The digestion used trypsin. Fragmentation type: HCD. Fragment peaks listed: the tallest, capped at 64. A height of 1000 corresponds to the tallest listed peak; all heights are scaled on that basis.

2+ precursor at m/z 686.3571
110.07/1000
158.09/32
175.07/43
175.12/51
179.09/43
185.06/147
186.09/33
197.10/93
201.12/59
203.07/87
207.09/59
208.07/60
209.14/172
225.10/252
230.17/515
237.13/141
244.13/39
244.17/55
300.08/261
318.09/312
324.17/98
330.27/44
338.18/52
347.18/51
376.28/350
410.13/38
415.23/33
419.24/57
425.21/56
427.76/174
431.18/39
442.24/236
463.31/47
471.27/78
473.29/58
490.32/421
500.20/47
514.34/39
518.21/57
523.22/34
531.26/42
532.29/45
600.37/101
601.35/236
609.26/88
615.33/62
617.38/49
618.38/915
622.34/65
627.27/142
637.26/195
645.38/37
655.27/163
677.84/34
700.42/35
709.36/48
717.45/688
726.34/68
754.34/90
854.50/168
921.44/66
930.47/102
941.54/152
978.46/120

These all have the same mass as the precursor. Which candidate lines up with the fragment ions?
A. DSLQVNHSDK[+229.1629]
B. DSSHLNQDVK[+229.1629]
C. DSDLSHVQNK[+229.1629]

Selected: C, DSDLSHVQNK[+229.1629]. b and y ions matched: 2 for A, 2 for B and 14 for C.

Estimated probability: 99%
Assigned peaks: y1 376.28, y2 490.32, y3 618.38, y4 717.45, y5 854.50, y5 2+ 427.76, y6 941.54, y6 2+ 471.27, b2 203.07, b3 318.09, b4 431.18, b5 518.21, b6 655.27, b7 754.34, y2-NH3 473.29, y3-H2O 600.37, y3-NH3 601.35, y4-NH3 700.42, y5-NH3 2+ 419.24, b2-H2O 185.06, b3-H2O 300.08, b5-H2O 500.20, b6-H2O 637.26, a2 175.07, a6 627.27, a7 726.34, prec-NH3 2+ 677.84, int SH-CO 197.10, int LS 201.12, int SH-H2O 207.09, int HV-CO 209.14, int SH 225.10, int HV 237.13, int SHV 324.17, int LSH 338.18, imm(H) 110.07, cleaved tag 230.17